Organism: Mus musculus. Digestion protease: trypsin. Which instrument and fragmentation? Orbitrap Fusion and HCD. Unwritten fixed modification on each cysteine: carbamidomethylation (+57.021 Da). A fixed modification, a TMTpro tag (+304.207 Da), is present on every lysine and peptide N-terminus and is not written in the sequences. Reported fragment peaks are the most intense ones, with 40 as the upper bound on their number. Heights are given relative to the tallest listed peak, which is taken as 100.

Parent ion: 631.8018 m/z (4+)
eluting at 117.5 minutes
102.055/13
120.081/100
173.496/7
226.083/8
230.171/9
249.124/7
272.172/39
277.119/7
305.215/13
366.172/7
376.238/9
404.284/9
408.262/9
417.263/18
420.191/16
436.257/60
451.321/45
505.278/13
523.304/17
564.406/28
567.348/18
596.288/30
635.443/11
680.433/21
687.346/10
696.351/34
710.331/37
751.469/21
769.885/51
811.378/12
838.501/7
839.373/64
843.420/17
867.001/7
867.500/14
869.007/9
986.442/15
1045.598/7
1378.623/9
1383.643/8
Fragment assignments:
mz,ion
102.055,Imm-E
120.081,Imm-F
249.124,internal-EF-CO
272.172,y(2)
277.119,internal-EF
305.215,whole tag
408.262,a(1)
417.263,y(4)++
436.257,b(1)
523.304,y(6)++
596.288,b(2)
687.346,y(9)-H2O++
696.351,y(9)++
710.331,b(3)
769.885,y(10)++
811.378,a(4)
839.373,b(4)
843.420,y(11)++
986.442,b(5)
1045.598,y(6)
Assignment: MCNEFFEGCPDKEPR (very high)
Mods: only the fixed ones
Chemical formula: C96[13C]14H168N24[15N]4O33S3
Calculated mass: 2523.1842 Da
Precursor error: -2.4 ppm
Precursor neutral mass: 2523.178 Da